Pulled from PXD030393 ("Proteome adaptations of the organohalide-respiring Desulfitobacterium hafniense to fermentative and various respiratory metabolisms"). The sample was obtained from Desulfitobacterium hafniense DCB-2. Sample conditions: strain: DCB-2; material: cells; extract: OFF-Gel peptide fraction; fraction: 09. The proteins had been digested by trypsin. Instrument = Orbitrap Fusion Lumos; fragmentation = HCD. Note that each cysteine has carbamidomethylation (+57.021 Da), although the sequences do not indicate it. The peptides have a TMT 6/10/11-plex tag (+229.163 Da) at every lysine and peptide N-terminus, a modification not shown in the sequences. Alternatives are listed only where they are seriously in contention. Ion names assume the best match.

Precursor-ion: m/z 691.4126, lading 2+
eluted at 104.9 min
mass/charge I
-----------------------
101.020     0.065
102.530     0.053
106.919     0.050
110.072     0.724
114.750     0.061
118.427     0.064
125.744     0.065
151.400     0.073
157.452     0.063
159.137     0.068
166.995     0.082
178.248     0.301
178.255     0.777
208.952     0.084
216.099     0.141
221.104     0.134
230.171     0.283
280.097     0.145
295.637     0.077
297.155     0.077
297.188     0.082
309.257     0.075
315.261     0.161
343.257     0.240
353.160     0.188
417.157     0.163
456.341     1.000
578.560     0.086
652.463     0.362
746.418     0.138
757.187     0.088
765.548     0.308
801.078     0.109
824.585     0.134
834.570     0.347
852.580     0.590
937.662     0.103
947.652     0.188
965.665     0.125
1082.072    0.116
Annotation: [(280.10, "y2"), (417.16, "y3"), (343.26, "b1"), (456.34, "b2"), (652.46, "b4"), (765.55, "b5"), (852.58, "b6"), (965.67, "b7"), (216.10, "y2-CH4SO"), (353.16, "y3-CH4SO"), (834.57, "b6-H2O"), (947.65, "b7-H2O"), (315.26, "a1"), (824.59, "a6"), (110.07, "imm. H"), (230.17, "whole tag")]
Assignment: LIPVLSIHM[+15.9949]N [99%]
Monoisotopic mass: 1380.8002 Da
Mass error: +7.6 ppm
Bond coverage: 7 of 9
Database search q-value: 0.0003
Protein: Cardiolipin synthase (Dhaf_1291, B8G229)
Position in protein: 234-243
Observed mass: 1380.811 Da
Residues the ladder does not order: P3-V4, M9-N10